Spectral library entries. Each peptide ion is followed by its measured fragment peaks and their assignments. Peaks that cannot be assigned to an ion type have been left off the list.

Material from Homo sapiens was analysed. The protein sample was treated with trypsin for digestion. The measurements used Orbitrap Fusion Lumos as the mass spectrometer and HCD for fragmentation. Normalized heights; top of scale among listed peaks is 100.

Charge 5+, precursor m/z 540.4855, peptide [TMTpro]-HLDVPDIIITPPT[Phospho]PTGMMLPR
171.11[7] = int. TP-CO, 175.12[4] = y_1, 181.10[6] = int. TP-H2O, 185.09[1] = int. PD-CO, 187.14[3] = int. IT-CO
195.11[1] = int. PP, 199.11[5] = int. TP, 199.18[3] = int. II-CO, 213.09[19] = int. PD, 215.14[3] = int. IT
221.64[1] = b_1++, 227.17[2] = int. II, 255.14[6] = y_2-NH3, 272.17[12] = y_2, 278.18[1] = b_2++
279.07[2] = int. PT[Phospho], 312.15[2] = int. DVP, 320.11[1] = int. GMM, 326.17[13] = int. PDI, 335.70[40] = b_3++
376.13[18] = int. PPT[Phospho], 385.23[38] = b_4++, 385.25[11] = y_3, 433.76[4] = b_5++, 439.25[3] = int. PDII
442.27[6] = b_1, 451.73[3] = y_8++, 477.17[1] = int. TPPT[Phospho], 482.26[2] = b_6-H2O++, 491.27[100] = b_6++
493.25[16] = y_9-H3PO4++, 516.30[24] = y_4, 547.81[50] = b_7++, 555.36[3] = b_2, 590.30[20] = y_11-H3PO4++
590.77[3] = y_10++, 604.35[14] = b_8++, 630.29[10] = y_11-H2O++, 631.25[1] = int. PPT[Phospho]PTG, 639.29[30] = y_11++
640.83[3] = y_12-H3PO4++, 647.34[6] = y_5, 660.89[2] = b_9++, 670.38[19] = b_3, 689.82[2] = y_12++
704.36[26] = y_6, 741.46[2] = a_4, 769.45[43] = b_4, 805.40[7] = y_7, 884.45[5] = y_8-H2O
902.46[28] = y_8, 981.53[12] = b_6, 985.49[3] = y_9-H3PO4, 1082.55[12] = y_10-H3PO4, 1094.61[6] = b_7
1179.60[1] = y_11-H3PO4, 1180.52[2] = y_10, 1207.70[1] = b_8
Reliability: high, 99%

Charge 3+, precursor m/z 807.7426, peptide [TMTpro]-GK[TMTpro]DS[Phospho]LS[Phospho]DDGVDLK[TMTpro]
305.21[8] = intact tag, 397.77[3] = b_2++, 451.32[28] = y_1, 455.29[31] = b_3++, 489.80[21] = b_4-H3PO4++
538.78[3] = b_4++, 546.34[17] = b_5-H3PO4++, 564.40[31] = y_2, 629.84[6] = b_6-H3PO4++, 679.43[17] = y_3
687.35[9] = b_7-H3PO4++, 744.86[18] = b_8-H3PO4++, 773.37[3] = b_9-H3PO4++, 775.08[100] = precursor-H3PO4+++, 778.50[4] = y_4
793.85[3] = b_8++, 822.91[4] = b_10-H3PO4++, 835.52[36] = y_5, 880.42[12] = b_11-H3PO4++, 909.56[6] = b_3
932.53[3] = y_6-H2O, 936.96[3] = b_12-H3PO4++, 950.54[18] = y_6, 1047.55[6] = y_7-H2O, 1065.57[8] = y_7
1134.59[9] = y_8-H3PO4, 1247.68[6] = y_9-H3PO4, 1414.68[3] = y_10-H3PO4
Reliability: high, 99%

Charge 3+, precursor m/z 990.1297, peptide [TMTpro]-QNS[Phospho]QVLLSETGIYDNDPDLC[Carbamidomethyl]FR
120.08[2] = imm F, 136.08[9] = imm Y, 175.12[12] = y_1, 199.07[2] = int. SE-H2O, 201.12[3] = int. LS
213.09[7] = int. DP, 217.08[6] = int. SE, 279.10[3] = int. YD, 300.12[5] = int. SET-H2O, 305.21[4] = intact tag
318.13[4] = int. SET, 322.19[9] = y_2, 326.17[3] = int. PDL, 375.15[3] = int. SETG, 433.27[9] = b_1
465.19[3] = y_3-NH3, 482.22[14] = y_3, 508.17[4] = int. YDND, 547.32[7] = b_2, 595.30[32] = y_4
616.34[7] = b_3-H3PO4, 744.39[30] = b_4-H3PO4, 790.36[4] = y_6-NH3, 807.38[100] = y_6, 842.37[12] = b_4
843.46[20] = b_5-H3PO4, 913.44[9] = a_5, 922.41[7] = y_7, 941.44[47] = b_5, 956.55[19] = b_6-H3PO4
1026.53[2] = a_6, 1027.53[3] = a_6 iso1, 1036.45[15] = y_8, 1054.52[32] = b_6, 1069.63[11] = b_7-H3PO4
1134.45[3] = y_9-NH3, 1151.47[19] = y_9, 1167.61[16] = b_7, 1236.63[4] = b_8-H2O, 1297.51[2] = y_10-NH3
1298.52[3] = y_10-NH3 iso1, 1314.54[32] = y_10, 1315.54[36] = y_10 iso1, 1427.62[5] = y_11, 1428.63[8] = y_11 iso1
1467.63[2] = y_12-NH3, 1484.64[12] = y_12, 1485.65[15] = y_12 iso1, 1585.69[6] = y_13, 1586.69[11] = y_13 iso1
1801.77[3] = y_15
Reliability: high, 99%

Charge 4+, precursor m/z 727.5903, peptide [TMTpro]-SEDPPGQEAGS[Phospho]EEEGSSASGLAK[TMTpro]
143.12[3] = int. GL-CO, 159.08[2] = int. SA, 171.11[2] = int. GL, 241.08[1] = int. EE-H2O, 252.13[1] = int. PPG
258.11[3] = int. QE, 258.14[2] = int. SGL, 259.09[1] = int. EE, 283.14[6] = int. PGQ, 305.21[2] = intact tag
318.22[1] = y_3++, 380.19[11] = int. PPGQ, 392.25[2] = b_1, 412.18[3] = int. PGQE, 451.32[49] = y_1
509.23[9] = int. PPGQE, 521.29[7] = b_2, 522.36[76] = y_2, 580.27[3] = int. PPGQEA, 618.31[4] = b_3-H2O
635.44[11] = y_3, 636.32[100] = b_3, 692.46[20] = y_4, 715.36[1] = b_4-H2O, 733.37[24] = b_4
761.48[2] = y_5-H2O, 779.49[17] = y_5, 850.53[5] = y_6, 887.44[10] = b_6, 937.56[4] = y_7
1015.50[11] = b_7, 1024.59[2] = y_8, 1081.62[4] = y_9, 1144.54[11] = b_8, 1210.66[1] = y_10
1215.58[10] = b_9, 1272.60[1] = b_10, 1470.66[1] = b_12-H3PO4
Reliability: high, 99%